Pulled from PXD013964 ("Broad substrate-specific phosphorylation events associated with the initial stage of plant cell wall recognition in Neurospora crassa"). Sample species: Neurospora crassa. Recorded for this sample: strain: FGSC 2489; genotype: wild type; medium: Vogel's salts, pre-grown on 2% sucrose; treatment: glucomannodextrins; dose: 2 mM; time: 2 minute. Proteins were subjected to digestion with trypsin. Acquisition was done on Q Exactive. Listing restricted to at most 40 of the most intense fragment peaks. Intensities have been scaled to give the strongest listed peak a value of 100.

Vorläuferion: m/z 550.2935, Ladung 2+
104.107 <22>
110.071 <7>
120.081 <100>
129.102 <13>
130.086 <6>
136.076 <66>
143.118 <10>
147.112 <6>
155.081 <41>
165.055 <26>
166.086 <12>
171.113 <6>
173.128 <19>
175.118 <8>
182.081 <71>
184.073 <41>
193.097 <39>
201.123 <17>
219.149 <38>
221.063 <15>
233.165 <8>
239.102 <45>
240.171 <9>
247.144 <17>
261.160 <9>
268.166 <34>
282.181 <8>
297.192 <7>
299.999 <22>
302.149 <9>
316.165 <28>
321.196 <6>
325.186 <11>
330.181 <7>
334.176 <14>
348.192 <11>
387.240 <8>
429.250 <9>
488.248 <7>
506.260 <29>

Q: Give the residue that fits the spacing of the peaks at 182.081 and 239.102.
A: The gap is 57.021, which matches glycine (G), residue mass 57.021.

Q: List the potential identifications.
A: FVSLFPGLGY
Confidence: 99%

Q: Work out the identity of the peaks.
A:
- y1, 182.081
- y2, 239.102
- y5, 506.260
- b2, 247.144
- b3, 334.176
- b3-H2O, 316.165
- b4-H2O, 429.250
- a2, 219.149
- int(GL-CO), 143.118
- int(PG), 155.081
- int(GL), 171.113
- int(SL-CO), 173.128
- int(SL), 201.123
- int(LF-CO), 233.165
- int(LF), 261.160
- int(PGL), 268.166
- int(FPG), 302.149
- int(PGLG), 325.186
- int(SLF-H2O), 330.181
- int(SLF), 348.192
- F immonium, 120.081
- Y immonium, 136.076

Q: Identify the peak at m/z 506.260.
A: m/z 506.260 = y5; the last 5 residues (PGLGY), charge 1+.

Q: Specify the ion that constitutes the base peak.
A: Peak at m/z 120.081, assigned F immonium: the immonium ion of phenylalanine.

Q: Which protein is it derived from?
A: Mitochondrial carrier protein (NCU03561, Q1K4V9), residues 72 to 81.

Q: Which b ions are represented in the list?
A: b2 and b3.